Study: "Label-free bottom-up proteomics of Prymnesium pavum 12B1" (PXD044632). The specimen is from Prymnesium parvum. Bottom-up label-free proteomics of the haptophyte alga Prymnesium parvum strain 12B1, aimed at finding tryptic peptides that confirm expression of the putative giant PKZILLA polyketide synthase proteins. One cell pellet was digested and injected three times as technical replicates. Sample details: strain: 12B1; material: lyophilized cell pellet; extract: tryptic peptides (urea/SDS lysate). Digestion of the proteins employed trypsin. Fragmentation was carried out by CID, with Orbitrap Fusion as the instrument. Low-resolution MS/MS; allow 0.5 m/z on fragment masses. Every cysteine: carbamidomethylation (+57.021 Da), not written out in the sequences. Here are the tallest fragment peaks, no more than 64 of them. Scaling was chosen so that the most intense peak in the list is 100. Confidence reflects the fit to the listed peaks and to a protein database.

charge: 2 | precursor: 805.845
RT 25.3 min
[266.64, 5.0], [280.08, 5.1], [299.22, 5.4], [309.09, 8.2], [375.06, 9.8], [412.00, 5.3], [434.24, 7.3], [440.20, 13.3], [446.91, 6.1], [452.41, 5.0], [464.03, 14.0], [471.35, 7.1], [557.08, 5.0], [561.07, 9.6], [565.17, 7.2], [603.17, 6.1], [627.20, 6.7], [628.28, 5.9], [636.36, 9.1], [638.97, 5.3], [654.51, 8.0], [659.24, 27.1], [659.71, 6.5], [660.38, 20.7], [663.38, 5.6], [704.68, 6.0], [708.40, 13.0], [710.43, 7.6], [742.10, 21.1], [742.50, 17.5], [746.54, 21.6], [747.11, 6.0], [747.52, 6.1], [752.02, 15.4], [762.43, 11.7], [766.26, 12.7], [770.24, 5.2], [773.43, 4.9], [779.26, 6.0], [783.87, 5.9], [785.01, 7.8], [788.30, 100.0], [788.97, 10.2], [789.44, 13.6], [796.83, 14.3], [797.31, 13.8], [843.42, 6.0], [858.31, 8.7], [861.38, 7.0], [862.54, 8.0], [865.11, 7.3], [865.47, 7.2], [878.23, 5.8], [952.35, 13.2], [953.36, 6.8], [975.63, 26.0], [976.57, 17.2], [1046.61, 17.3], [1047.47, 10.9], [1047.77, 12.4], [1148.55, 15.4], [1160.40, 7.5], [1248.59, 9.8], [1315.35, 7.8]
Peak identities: y4 434.24, y6 +PQ 659.24, y7 +S 746.54, y8 +D 861.38, y9 +N 975.63, y10 +A 1046.61, y12 +TT 1248.59, b4 464.03, b5 +T 565.17, b6 +A 636.36, b8 +ND 865.47, b9 +S 952.35, y8-H2O 843.42, b11-NH3 1160.40, precursor-H2O²⁺ 796.83, b9 isotope 953.36, y9 isotope 976.57, y10 isotope 1047.47
Peptide candidates: {"AMCTTANDSPQTASR": 0.99}
Intensity explained: 31% | Protein's organism: Prymnesium parvum | Precursor neutral mass: 1609.675 Da